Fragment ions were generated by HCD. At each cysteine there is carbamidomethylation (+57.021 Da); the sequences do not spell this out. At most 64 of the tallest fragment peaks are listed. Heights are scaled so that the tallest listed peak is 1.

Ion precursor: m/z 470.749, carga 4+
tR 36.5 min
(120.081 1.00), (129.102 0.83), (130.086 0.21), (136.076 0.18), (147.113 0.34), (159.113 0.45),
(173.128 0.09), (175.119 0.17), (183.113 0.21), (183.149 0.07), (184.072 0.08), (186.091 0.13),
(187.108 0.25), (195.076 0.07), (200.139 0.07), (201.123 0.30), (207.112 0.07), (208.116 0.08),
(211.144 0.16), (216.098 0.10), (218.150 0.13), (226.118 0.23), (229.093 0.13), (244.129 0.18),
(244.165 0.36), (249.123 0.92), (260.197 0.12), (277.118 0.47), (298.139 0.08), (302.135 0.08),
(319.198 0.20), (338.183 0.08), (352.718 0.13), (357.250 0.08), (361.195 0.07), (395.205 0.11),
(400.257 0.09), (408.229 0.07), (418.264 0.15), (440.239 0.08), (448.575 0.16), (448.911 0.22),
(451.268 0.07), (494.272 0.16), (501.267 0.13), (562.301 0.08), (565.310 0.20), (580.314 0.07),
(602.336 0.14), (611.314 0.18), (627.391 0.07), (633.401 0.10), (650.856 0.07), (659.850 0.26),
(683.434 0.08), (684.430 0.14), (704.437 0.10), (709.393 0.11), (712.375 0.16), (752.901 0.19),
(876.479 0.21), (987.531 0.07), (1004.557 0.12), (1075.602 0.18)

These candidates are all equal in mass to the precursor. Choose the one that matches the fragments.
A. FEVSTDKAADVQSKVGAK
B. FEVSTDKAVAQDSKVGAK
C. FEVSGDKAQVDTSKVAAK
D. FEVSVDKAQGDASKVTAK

D, namely FEVSVDKAQGDASKVTAK. Number of matched b and y ions: 5 for A, 5 for B, 7 for C and 15 for D.

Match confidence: almost certain, 99%
Fragment annotation:
  120.08 immonium F
  129.10 y1-H2O
  130.09 y1-NH3
  147.11 y1
  159.11 int VS-CO
  187.11 int VS
  200.14 y2-H2O
  201.12 y2-NH3
  218.15 y2
  244.13 int DK
  249.12 a2
  277.12 b2
  302.14 int SVD
  319.20 y3
  352.72 y7++
  400.26 y4-H2O
  418.26 y4
  440.24 y13+++
  602.34 y12++
  633.40 y6
  650.86 y13-H2O++
  659.85 y13++
  704.44 y7
  709.39 y14++
  752.90 y15++
  876.48 y9
  1004.56 y10